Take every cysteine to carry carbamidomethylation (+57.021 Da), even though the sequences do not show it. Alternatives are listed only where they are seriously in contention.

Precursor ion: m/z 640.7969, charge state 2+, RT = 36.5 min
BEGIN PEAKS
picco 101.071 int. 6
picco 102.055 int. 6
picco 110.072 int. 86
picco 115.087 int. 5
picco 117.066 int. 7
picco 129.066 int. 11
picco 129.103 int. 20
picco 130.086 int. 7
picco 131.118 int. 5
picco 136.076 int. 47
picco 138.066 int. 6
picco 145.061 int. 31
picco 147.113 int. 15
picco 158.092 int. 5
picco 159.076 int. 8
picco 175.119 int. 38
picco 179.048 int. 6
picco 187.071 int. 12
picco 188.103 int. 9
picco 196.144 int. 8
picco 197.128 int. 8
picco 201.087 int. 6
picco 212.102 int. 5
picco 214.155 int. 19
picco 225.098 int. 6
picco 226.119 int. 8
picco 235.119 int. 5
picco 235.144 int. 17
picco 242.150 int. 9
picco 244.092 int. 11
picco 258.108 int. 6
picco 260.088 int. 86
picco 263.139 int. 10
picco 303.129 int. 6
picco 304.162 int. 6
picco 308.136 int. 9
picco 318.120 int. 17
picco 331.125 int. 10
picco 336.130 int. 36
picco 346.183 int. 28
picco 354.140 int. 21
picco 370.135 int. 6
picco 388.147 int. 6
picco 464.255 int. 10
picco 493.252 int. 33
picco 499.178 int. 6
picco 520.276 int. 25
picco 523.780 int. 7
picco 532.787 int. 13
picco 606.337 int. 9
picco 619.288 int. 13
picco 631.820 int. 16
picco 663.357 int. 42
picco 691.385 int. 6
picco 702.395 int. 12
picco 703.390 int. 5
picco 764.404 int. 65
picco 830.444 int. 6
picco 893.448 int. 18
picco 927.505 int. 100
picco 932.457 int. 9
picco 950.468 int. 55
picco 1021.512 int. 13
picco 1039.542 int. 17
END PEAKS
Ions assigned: 175.119 = y1+ | 346.183 = y4+ | 493.252 = y5+ | 606.337 = y6+ | 663.357 = y7+ | 764.404 = y8+ | 893.448 = y9+ | 950.468 = y10+ | 1021.512 = y11+ | 145.061 = b2+ | 260.088 = b3+ | 331.125 = b4+ | 388.147 = b5+ | 158.092 = y1-NH3+ | 932.457 = y10-H2O+ | 370.135 = b5-H2O+ | 499.178 = b6-H2O+ | 117.066 = a2+ | 303.129 = a4+ | 101.071 = AG-CO internal | 129.066 = AG internal | 159.076 = TG internal | 187.071 = DA internal | 244.092 = GDA internal | 258.108 = AGE internal | 102.055 = immonium E
Assignment: SGDAGETGLFGGGR, probability 0.99
Cleavages seen: 10 of 13
Order taken from the database: S1-G2

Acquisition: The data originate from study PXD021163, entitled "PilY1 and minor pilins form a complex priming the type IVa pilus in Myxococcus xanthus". Sample origin: Myxococcus xanthus DK 1622. Conditions of this sample: strain: DK1622 derivative. Cleavage enzyme: trypsin. The experiment used Q Exactive as its mass spectrometer.